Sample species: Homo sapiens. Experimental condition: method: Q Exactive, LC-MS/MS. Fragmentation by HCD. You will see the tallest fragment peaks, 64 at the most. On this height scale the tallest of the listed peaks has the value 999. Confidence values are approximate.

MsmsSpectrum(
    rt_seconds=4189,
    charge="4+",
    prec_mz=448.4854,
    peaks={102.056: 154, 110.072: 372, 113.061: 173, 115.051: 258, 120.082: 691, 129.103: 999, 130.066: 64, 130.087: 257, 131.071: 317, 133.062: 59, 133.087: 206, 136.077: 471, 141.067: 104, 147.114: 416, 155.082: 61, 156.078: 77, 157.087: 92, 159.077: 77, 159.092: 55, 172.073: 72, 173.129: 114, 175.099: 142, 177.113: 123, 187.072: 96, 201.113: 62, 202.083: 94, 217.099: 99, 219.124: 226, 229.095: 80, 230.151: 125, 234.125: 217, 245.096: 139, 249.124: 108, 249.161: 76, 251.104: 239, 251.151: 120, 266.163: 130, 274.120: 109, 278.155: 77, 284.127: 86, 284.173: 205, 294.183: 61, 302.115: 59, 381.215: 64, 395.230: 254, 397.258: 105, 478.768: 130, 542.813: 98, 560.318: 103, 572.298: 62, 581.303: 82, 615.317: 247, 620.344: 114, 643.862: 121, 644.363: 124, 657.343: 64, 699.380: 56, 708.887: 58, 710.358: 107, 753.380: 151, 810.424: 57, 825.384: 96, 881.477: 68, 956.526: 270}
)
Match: GGNFETTKPGELYIHK
P(correct): 99%
Mods: none; Elemental formula: C81H123N21O25; Matched intensity: 50%; Species: Homo sapiens; Measured neutral mass: 1789.912 Da; Order not fixed by the main ion series: F4-E5, P9-L12
Ions assigned:
m/z 102.056: Imm-E
m/z 110.072: Imm-H
m/z 115.051: b2
m/z 120.082: Imm-F
m/z 129.103: y1-H2O
m/z 130.087: y1-NH3
m/z 136.077: Imm-Y
m/z 147.114: y1
m/z 229.095: b3
m/z 266.163: y2-H2O
m/z 284.127: int. PGE
m/z 284.173: y2
m/z 397.258: y3
m/z 478.768: y8^2
m/z 542.813: y9^2
m/z 560.318: y4
m/z 643.862: y11^2
m/z 644.363: y11^2+i
m/z 699.380: y12-H2O^2
m/z 956.526: y8